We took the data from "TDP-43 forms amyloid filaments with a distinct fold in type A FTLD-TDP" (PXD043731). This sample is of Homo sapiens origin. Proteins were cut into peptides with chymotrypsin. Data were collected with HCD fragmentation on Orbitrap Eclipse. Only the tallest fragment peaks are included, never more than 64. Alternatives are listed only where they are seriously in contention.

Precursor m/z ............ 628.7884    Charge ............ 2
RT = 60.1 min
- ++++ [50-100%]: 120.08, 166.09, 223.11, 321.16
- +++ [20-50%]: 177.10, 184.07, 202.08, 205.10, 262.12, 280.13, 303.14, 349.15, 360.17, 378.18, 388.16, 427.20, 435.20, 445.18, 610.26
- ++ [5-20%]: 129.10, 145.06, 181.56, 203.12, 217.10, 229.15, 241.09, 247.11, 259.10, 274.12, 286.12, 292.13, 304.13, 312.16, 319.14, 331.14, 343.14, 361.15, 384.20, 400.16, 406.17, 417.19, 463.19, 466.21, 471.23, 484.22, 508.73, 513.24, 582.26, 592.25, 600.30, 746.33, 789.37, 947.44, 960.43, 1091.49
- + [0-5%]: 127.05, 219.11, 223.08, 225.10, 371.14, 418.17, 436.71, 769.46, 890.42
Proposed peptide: VFHSFGGGTGSGF, 0.99
Modified residues: none
Elemental formula: C58H77N15O17
Calculated monoisotopic mass: 1255.5622 Da
Precursor error: +0.0 ppm
Share of listed intensity explained: 39%
Cleavages seen: 8 of 12
Observed mass: 1255.562 Da
Ion assignments: 166.09 [y1], 223.11 [y2], 582.26 [y7], 384.20 [b3], 471.23 [b4], 789.37 [b8], 890.42 [b9], 947.44 [b10], 1091.49 [b12], 205.10 [y2-H2O], 292.13 [y3-H2O], 349.15 [y4-H2O], 600.30 [b5-H2O], 436.71 [b9-H2O^2+], 508.73 [b11-H2O^2+], 184.07 [int GSG-H2O], 202.08 [int GSG], 262.12 [int FGG], 319.14 [int FGGG], 120.08 [Imm-F]